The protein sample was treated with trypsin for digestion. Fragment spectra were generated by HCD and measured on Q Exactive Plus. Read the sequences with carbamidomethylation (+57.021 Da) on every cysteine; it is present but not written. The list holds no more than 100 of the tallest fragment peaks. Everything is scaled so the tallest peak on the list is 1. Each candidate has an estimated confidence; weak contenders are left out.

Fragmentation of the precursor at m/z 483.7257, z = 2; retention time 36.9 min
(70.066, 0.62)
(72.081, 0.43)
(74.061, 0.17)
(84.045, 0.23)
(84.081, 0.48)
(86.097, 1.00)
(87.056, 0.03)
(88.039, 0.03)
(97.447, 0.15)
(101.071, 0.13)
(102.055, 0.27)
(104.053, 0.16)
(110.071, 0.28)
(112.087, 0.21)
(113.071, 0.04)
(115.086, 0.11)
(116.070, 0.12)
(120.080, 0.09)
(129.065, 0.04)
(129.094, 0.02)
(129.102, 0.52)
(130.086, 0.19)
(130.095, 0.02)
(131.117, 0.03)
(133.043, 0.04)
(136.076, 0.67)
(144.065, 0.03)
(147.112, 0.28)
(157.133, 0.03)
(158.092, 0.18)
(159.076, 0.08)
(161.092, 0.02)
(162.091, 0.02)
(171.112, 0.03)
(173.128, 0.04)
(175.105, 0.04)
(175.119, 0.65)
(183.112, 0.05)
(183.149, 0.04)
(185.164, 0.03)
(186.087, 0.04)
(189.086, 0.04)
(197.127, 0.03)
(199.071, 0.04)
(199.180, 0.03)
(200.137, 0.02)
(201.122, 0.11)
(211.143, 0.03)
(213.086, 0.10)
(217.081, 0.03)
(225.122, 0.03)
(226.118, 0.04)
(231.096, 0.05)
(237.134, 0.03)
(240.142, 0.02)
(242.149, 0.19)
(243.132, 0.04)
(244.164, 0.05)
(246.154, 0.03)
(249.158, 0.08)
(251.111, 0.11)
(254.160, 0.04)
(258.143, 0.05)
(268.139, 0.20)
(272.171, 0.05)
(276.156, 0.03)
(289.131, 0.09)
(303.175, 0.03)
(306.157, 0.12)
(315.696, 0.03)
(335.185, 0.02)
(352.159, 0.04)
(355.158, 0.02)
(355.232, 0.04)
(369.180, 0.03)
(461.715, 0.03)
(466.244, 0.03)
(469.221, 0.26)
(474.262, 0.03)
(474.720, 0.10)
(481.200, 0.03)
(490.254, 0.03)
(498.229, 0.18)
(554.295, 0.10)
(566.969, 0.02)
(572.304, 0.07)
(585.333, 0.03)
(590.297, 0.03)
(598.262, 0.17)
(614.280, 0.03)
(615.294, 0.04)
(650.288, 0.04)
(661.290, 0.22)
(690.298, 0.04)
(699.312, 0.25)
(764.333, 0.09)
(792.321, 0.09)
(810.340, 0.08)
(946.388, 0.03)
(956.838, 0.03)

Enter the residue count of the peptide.
7 residues in total.

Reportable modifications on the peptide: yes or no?
Yes, list cyclisation to pyroglutamate on the N-terminus.

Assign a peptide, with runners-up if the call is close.
(pyro)-QRTEYMR (confident, 99%)

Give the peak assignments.
74.061: immonium T
84.045: a1
101.071: immonium Q
102.055: immonium E
104.053: immonium M
112.087: immonium R-NH3
136.076: immonium Y
158.092: y1-NH3
175.119: y1
240.142: a2
251.111: b2-NH3
268.139: b2
289.131: y2-NH3
306.157: y2
352.159: b3-NH3
469.221: y3
474.720: precursor-H2O++
481.200: b4-NH3
498.229: b4
598.262: y4
661.290: b5
699.312: y5

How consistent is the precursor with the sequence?
Expected m/z 483.7267; deviation -2.1 ppm.

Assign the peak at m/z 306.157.
m/z 306.157 is y2: the last 2 residues (MR), charge 1+.